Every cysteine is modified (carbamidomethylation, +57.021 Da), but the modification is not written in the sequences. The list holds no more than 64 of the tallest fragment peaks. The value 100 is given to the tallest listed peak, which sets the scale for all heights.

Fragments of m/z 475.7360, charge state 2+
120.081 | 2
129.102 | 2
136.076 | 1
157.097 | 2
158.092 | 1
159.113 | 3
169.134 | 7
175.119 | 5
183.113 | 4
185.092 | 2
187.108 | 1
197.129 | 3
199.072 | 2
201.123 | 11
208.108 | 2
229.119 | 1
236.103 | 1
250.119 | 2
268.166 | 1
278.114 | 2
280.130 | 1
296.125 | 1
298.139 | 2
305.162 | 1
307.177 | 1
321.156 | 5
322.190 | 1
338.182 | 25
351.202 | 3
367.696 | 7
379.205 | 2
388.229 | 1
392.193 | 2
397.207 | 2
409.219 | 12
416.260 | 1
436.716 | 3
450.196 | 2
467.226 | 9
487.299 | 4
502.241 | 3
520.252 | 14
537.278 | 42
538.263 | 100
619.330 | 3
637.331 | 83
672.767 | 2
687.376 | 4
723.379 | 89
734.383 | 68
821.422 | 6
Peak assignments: y1 +R at 175.119, y2 +Y at 338.182, y3 +E at 467.226, y4 +A at 538.263, y5 +V at 637.331, y6 +P at 734.383, y6++ at 367.696, y7 +S at 821.422, y1-NH3 at 158.092, y2-NH3 at 321.156, y3-NH3 at 450.196, y4-H2O at 520.252, b2-H2O at 199.072, b3-H2O at 296.125, int SP-CO at 157.097, int PV-CO at 169.134, int SP at 185.092, int PV at 197.129, int PVA at 268.166, int PVAE at 397.207, Imm-Y at 136.076
Proposed sequence: [Acetyl]-SSPVAEYR
P(correct): 90%
Formula: C41H63N11O15; Precursor mass error: +7.3 ppm; Cleavages seen: 7 of 7; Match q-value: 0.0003; Protein: 3-hydroxyacyl-CoA dehydrogenase (PPAR00522_LOCUS4198, A0A7S0UTE4); Residues: 2-9; Precursor neutral mass: 949.457 Da; Order not fixed by the main ion series: none

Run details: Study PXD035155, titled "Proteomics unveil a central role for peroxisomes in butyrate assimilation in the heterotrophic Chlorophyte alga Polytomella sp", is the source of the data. Sample: Polytomella sp. SAG 198.80. Experimental condition: strain: SAG 198.80; material: cells; medium: HBP medium with butyrate (1 gC/L); time: exponential growth phase. Enzyme used for proteolysis: trypsin. Spectrometer: Q Exactive HF.